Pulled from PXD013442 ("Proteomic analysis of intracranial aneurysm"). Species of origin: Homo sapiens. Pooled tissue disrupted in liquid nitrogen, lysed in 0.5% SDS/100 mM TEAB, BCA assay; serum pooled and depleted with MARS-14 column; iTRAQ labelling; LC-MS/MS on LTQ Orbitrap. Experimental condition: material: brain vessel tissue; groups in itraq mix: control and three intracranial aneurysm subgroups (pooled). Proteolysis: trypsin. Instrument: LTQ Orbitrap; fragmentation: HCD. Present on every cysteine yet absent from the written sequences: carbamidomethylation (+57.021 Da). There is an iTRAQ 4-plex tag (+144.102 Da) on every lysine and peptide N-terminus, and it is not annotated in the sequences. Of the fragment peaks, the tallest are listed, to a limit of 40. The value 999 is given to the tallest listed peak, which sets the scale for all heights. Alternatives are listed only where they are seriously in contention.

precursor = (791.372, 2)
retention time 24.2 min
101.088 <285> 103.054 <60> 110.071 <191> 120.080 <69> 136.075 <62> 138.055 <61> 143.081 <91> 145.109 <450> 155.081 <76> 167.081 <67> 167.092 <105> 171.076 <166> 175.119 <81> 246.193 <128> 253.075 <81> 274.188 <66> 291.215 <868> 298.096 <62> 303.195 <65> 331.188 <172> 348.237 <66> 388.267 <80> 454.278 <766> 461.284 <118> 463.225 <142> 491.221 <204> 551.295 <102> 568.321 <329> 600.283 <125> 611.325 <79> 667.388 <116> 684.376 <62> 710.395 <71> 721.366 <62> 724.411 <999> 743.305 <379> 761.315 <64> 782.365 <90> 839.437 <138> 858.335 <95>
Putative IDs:
#1 WCHDN[+0.9840]GVNYK, near certain
PTMs: deamidation on N5
Chemical formula: C64[13C]6H100N18[15N]2O20S
Calculated mass: 1580.7285 Da
Explained intensity: 74%
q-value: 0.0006
Protein's organism: Homo sapiens
Peak labels:
ion	m/z
y_1	291.215
y_2	454.278
y_3	568.321
y_4	667.388
y_5	724.411
y_6	839.437
b_1	331.188
b_2	491.221
b_4	743.305
b_5	858.335
y_1-NH3	274.188
y_3-NH3	551.295
a_1	303.195
a_2	463.225
a_3	600.283
parent-H2O++	782.365
int(CH)	298.096
H immonium	110.071
Y immonium	136.075
whole tag	145.109